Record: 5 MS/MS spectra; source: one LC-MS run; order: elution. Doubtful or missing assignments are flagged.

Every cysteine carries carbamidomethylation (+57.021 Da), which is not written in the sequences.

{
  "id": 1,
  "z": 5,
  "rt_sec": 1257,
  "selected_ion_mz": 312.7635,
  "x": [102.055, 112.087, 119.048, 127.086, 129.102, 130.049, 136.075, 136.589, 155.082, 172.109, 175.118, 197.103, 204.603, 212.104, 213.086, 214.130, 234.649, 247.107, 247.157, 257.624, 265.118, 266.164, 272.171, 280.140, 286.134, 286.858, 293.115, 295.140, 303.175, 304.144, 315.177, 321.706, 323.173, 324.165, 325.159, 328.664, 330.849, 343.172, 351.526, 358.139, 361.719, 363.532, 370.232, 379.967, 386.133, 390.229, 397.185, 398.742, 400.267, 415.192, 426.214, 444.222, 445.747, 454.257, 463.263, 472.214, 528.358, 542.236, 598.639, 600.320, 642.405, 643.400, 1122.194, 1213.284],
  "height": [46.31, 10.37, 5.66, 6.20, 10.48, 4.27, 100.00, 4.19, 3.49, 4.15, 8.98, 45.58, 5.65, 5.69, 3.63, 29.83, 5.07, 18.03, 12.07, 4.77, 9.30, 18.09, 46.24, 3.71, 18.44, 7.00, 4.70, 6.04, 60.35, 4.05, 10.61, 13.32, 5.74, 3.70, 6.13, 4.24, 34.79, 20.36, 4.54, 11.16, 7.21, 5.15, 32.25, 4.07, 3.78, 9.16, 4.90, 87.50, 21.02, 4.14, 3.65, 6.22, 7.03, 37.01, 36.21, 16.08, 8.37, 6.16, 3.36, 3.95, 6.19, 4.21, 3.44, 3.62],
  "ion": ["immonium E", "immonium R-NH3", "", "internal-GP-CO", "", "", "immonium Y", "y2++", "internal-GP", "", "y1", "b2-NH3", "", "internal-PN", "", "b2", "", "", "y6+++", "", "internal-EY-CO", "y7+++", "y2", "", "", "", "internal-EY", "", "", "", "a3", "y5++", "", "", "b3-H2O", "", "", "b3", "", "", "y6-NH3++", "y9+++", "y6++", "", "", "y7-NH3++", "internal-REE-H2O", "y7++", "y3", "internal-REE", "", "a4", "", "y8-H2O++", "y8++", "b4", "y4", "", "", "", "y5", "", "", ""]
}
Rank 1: GREEYEGPNKKPR
Estimated probability: 99%

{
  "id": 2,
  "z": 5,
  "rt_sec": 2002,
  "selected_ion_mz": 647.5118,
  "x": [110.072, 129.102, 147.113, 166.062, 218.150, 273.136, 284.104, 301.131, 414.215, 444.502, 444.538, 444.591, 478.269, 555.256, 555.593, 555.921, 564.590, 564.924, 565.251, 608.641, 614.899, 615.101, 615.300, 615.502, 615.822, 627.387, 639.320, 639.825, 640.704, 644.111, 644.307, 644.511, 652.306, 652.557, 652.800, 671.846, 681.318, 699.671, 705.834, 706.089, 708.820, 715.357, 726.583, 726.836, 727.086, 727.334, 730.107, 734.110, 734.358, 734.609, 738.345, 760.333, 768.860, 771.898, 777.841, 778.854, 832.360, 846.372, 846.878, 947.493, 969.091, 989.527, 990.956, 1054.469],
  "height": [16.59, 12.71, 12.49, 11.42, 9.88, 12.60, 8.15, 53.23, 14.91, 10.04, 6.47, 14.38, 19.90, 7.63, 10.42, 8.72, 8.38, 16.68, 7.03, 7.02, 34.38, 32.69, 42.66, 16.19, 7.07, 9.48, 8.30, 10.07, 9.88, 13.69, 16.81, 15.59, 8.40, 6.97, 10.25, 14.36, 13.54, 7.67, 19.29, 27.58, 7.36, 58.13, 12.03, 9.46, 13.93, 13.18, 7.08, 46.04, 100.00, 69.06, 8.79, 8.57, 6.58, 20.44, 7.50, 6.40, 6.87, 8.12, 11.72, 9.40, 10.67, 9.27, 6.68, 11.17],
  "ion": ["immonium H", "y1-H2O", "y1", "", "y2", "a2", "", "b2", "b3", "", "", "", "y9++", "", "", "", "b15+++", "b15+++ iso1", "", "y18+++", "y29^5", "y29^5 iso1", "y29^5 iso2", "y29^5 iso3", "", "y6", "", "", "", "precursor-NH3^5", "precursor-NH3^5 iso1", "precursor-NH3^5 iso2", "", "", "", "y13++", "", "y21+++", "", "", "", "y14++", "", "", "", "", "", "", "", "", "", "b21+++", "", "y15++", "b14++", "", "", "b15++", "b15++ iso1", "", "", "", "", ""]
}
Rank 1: YHLVDKEHDSGEGSHISGQSN[Deamidated]GRDPQALAK
Estimated probability: 80%
Other contenders: YHLVDKEHDSGEGSHISGQ[Deamidated]SNGRDPQALAK (5%)
The doubt is over which residue is modified.

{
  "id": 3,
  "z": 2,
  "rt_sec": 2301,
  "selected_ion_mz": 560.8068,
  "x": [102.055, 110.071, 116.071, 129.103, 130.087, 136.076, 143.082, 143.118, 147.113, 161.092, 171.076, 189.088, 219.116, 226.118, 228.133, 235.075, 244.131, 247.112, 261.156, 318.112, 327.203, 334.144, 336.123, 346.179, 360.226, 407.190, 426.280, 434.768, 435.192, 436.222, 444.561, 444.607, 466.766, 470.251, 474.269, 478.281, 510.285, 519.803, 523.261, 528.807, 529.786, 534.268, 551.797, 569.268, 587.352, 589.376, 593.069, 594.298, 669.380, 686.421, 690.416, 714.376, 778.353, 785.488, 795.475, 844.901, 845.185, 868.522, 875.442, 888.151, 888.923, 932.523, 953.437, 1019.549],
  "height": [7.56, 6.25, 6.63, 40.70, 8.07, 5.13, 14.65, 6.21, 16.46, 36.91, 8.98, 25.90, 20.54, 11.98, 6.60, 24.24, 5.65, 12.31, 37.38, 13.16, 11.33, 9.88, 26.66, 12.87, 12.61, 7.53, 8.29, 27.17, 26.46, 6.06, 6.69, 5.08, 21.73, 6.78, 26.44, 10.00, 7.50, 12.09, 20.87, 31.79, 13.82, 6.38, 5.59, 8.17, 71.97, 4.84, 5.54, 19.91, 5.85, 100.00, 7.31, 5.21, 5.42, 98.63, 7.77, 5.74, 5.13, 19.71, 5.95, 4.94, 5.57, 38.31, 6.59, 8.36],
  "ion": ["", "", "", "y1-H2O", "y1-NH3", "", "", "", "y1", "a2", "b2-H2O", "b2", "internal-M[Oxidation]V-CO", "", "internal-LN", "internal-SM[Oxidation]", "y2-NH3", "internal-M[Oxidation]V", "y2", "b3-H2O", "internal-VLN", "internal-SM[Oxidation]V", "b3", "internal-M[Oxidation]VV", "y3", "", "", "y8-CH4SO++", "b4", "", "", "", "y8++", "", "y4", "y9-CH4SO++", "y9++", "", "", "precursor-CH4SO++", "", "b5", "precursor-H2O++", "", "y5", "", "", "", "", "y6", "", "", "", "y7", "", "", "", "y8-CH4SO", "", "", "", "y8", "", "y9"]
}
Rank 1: TSM[Oxidation]VVLNVNK
Estimated probability: 99%

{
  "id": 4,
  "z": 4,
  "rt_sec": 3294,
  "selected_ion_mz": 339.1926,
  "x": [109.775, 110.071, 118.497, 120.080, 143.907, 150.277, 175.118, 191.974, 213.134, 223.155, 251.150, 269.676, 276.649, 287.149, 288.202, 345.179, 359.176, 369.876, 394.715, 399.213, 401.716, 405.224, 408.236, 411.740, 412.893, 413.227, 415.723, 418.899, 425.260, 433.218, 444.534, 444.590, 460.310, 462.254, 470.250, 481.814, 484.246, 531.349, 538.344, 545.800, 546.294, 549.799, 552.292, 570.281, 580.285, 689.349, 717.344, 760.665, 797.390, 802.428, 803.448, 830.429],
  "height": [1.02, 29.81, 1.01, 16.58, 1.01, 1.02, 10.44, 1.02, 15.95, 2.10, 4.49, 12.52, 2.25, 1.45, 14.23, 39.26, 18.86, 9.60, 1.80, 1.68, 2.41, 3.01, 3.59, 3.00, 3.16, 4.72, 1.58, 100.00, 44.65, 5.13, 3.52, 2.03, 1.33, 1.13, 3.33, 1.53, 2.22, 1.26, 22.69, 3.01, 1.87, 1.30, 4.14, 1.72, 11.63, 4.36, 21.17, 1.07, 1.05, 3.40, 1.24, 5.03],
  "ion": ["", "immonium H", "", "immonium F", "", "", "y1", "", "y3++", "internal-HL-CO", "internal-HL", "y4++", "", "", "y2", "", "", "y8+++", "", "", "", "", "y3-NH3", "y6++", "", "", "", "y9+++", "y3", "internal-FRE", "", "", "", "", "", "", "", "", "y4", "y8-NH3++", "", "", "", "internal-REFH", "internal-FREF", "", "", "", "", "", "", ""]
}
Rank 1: VFREFHLHLR
Estimated probability: 99%

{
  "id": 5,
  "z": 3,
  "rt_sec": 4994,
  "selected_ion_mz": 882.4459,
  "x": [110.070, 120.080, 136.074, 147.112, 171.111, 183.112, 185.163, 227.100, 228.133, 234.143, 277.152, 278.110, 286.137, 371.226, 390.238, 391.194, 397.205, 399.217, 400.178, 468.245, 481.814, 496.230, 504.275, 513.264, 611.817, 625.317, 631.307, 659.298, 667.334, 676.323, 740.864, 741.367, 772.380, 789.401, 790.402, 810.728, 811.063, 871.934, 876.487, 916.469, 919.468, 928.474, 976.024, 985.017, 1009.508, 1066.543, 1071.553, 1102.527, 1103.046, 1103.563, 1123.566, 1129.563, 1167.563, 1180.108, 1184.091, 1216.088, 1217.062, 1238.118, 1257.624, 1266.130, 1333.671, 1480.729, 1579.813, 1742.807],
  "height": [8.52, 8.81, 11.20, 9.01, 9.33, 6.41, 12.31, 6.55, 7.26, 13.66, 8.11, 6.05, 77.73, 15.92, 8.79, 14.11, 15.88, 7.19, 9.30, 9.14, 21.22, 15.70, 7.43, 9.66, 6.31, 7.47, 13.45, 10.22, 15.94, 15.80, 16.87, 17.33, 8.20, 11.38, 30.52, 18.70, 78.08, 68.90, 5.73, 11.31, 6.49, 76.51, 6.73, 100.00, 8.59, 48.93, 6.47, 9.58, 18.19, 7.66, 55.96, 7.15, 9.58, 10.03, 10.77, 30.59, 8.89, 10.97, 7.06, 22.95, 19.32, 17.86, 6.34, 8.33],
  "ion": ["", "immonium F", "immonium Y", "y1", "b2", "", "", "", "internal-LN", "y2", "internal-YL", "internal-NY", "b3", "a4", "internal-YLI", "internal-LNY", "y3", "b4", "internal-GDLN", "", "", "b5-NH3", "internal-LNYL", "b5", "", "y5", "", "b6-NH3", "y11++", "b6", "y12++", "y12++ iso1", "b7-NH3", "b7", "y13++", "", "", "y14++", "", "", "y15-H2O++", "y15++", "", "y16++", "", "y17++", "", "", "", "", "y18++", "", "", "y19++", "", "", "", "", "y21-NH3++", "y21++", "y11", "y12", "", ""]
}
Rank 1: LGDLNYLIYVFPDRPKDEVYSK via the M+1 peak
Estimated probability: 90%

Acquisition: Source organism: Homo sapiens. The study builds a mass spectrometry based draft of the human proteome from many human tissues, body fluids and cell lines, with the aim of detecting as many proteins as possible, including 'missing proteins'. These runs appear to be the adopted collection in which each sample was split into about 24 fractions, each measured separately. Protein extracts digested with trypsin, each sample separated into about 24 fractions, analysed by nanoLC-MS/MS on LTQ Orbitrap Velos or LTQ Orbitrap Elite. The peptides result from digestion with trypsin. Method used for fragmentation: HCD.